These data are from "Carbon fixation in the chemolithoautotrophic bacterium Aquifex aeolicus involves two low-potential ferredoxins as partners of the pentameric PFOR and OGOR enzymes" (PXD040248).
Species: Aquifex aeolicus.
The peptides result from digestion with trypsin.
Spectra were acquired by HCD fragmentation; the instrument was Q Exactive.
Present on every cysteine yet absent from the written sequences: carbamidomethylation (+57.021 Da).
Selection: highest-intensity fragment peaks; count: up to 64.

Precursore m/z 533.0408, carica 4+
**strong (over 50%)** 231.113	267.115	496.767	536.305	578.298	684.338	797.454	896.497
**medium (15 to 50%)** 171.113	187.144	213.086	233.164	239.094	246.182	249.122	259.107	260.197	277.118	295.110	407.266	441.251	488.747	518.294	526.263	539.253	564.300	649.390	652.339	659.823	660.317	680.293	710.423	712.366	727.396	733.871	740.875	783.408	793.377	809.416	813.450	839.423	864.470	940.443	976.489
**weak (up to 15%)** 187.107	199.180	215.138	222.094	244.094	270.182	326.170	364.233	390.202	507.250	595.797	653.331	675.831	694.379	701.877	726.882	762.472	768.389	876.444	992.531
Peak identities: 260.197 y2 | 326.170 internal PDL | 390.202 internal IEF | 407.266 y3 | 496.767 b8++ | 518.294 y4-H2O | 536.305 y4 | 578.298 b9++ | 649.390 y5 | 675.831 b11-NH3++ | 684.338 b11++ | 701.877 y11++ | 727.396 b6 | 740.875 b12++ | 762.472 y6 | 864.470 b7 | 992.531 b8
Top hit: RLENITHQYPDLIEFLK, 99%
Theoretical neutral mass: 2128.1317 Da
Precursor error: +1.1 ppm
Share of listed intensity explained: 33%
Backbone bonds with an ion: 9 of 16
Species: Aquifex aeolicus
Measured neutral mass: 2128.134 Da
Probably mixed in: GLVSGVIFFK [z=2] - 171.113 b2 | 270.182 b3 | 441.251 y3 | 710.423 y6 | 797.454 y7